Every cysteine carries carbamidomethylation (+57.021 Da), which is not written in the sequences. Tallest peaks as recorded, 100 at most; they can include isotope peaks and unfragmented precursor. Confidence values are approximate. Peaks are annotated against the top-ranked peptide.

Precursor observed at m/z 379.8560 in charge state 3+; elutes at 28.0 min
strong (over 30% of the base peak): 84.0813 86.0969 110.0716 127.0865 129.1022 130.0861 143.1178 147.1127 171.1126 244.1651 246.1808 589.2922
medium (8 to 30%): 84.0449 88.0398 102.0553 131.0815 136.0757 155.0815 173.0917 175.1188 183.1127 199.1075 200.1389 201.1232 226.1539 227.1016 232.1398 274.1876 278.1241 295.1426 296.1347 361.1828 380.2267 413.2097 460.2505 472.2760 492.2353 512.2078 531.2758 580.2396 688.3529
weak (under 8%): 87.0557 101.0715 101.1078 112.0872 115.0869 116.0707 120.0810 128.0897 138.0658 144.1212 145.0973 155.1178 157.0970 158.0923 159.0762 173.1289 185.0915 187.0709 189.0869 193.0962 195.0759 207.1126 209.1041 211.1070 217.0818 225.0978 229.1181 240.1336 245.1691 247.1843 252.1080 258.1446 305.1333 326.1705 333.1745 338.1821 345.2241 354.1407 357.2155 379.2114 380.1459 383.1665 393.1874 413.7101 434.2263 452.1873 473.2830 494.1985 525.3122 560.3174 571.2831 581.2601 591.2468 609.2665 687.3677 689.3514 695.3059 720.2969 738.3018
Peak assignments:
  84.0449 imm(E-H2O)
  84.0813 imm(K-NH3)
  101.1078 imm(K)
  102.0553 imm(E)
  110.0716 imm(H)
  127.0865 a2
  128.0897 a2 iso1
  129.1022 y1-H2O
  130.0861 y1-NH3
  147.1127 y1
  155.0815 b2
  246.1808 y2
  247.1843 y2 iso1
  278.1241 int SAH-H2O
  295.1426 b4-H2O
  296.1347 int SAH
  326.1705 int PEV
  354.1407 int HSE
  357.2155 y3-H2O
  383.1665 int SAHS
  393.1874 int PSAH
  413.2097 y7++
  413.7101 y7++ iso1
  472.2760 y4
  473.2830 y4 iso1
  492.2353 y9++
  609.2665 int PSAHSE
  688.3529 y6
  689.3514 y6 iso1
Top hit: GPSAHSEPEVK (0.99)
Modifications: none
Molecular formula: C48H76N14O18
Error: -0.0 ppm
Intensity explained: 46%
Neutral mass: 1136.546 Da
Residues whose order the peaks leave open: G1-P2, S3-A4, S6-E7, P8-E9

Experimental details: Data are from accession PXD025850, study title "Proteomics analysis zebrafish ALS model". The analysed material came from Danio rerio. Sample conditions: material: whole larvae; time: 6 days post fertilization. The digesting enzyme was trypsin. The measurements were made on Q Exactive.